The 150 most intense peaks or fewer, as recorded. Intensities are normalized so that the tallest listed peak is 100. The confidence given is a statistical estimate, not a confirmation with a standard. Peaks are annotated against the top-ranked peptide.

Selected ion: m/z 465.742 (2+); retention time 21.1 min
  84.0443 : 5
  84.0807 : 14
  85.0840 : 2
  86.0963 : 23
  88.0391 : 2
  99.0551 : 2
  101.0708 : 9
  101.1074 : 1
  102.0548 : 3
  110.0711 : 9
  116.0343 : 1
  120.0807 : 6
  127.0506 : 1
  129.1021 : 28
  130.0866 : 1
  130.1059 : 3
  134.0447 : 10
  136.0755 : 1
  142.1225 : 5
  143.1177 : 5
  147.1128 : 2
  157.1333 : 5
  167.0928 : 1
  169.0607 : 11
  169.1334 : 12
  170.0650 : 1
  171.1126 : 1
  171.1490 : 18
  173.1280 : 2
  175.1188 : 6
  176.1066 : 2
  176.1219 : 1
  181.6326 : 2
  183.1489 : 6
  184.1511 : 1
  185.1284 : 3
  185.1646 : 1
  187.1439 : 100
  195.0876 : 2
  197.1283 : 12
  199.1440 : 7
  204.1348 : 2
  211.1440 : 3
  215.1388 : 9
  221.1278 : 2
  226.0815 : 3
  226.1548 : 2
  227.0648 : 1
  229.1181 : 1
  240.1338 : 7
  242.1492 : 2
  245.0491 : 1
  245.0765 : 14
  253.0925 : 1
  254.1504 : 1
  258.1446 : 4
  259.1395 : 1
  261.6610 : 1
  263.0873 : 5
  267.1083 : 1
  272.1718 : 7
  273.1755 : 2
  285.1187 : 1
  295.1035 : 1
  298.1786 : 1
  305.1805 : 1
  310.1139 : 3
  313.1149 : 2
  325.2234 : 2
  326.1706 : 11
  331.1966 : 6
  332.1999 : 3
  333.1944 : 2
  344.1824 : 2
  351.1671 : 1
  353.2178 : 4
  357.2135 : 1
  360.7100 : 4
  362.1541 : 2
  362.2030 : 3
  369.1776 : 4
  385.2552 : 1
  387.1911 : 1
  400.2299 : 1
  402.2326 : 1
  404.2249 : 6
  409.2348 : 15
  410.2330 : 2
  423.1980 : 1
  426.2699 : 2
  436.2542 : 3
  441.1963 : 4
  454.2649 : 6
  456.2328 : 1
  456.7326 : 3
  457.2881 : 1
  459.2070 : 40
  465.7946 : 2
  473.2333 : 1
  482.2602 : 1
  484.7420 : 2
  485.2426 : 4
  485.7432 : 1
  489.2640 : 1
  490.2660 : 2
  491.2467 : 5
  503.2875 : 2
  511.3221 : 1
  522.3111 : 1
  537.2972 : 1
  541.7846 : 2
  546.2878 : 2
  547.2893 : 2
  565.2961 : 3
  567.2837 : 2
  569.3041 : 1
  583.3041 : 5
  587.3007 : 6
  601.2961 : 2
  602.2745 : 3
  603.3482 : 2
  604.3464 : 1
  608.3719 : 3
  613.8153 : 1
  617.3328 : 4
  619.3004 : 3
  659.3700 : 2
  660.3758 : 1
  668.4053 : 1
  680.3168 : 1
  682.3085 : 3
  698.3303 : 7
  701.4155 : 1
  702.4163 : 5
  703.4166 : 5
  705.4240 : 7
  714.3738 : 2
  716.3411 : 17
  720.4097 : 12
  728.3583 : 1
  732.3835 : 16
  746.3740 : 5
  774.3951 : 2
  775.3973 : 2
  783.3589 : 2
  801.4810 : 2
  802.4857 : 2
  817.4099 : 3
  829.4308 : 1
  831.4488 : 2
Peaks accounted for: 134.0447 y1 +D; 263.0873 y2 +E; 362.1541 y3 +V; 459.2070 y4 +P; 587.3007 y5 +K; 716.3411 y6 +E; 829.4308 y7 +I; 215.1388 b2 +TI; 344.1824 b3 +E; 668.4053 b6 +KPV; 116.0343 y1-H2O; 245.0765 y2-H2O; 441.1963 y4-H2O; 698.3303 y6-H2O; 197.1283 b2-H2O; 326.1706 b3-H2O; 454.2649 b4-H2O; 187.1439 a2; 456.7326 precursor-H2O(2+); 226.1548 internal KP; 229.1181 internal VE; 240.1338 internal EK-H2O; 258.1446 internal EK; 325.2234 internal KPV; 84.0443 imm. E-H2O; 84.0807 imm. K-NH3; 86.0963 imm. L/I; 88.0391 imm. D; 101.1074 imm. K; 102.0548 imm. E; 85.0840 imm. K-NH3 iso1
Assignment: TIEKPVED (99%)
Mods: none | Formula: C40H67N9O16 | Monoisotopic mass: 929.4706 Da | Backbone bonds with an ion: 7 of 7

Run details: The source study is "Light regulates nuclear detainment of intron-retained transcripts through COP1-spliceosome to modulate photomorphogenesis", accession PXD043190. Sample: Arabidopsis thaliana. The sample: genotype: DCS3 overexpression (HA tag); treatment: immunoprecipitation bait DCS3 (HA tag). Proteolytic enzyme: trypsin. Fragmentation by HCD; spectra measured on Orbitrap Fusion.